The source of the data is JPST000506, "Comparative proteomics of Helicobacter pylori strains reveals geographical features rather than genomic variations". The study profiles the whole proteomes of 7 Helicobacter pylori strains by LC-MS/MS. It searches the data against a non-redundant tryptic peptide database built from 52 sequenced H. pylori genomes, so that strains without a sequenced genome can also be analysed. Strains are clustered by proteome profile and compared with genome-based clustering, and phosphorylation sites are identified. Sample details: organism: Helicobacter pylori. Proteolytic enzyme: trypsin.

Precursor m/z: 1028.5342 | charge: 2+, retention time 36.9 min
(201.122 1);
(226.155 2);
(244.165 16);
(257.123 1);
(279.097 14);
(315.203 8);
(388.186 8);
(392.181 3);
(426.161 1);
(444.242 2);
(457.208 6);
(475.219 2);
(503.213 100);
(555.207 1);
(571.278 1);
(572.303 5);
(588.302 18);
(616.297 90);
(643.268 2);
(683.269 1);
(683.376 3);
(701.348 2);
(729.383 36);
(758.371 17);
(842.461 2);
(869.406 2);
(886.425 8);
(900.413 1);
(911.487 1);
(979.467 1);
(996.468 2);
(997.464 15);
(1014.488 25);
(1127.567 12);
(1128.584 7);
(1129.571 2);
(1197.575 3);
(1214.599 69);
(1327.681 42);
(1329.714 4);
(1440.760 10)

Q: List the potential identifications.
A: [-17.0265]-QLYDLLLSIQQGEQEAPK
Match confidence: very high, 99%
Other candidates: -

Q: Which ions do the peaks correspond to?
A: 503.213 b4, 616.297 b5, 1214.599 y11, 1327.681 y12, 729.383 b6, 1014.488 y9, 588.302 a5, 758.371 y7, 244.165 y2, 997.464 y9-NH3, 279.097 internal-YD, 1127.567 y10, 1440.760 y13, 388.186 b3, 886.425 y8, 315.203 y3, 1128.584 y10 M+1, 572.303 y5, 1197.575 y11-NH3, 392.181 internal-LYD, 226.155 y2-H2O, 701.348 y6, 869.406 y8-NH3, 996.468 y9-H2O, 475.219 a4, 444.242 y4, 842.461 b7, 1129.571 y10 M+2, 201.122 internal-LS, 911.487 b8-H2O, 257.123 internal-QQ

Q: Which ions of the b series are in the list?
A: b3, b4, b5, b6 and b7.

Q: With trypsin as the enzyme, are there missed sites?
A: None were missed.

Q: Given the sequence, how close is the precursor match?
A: Calculated m/z 1028.5335 implies an error of +0.7 ppm.

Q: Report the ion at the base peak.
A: Peak m/z 503.213 -> b4: the first 4 residues (QLYD), charge 1+.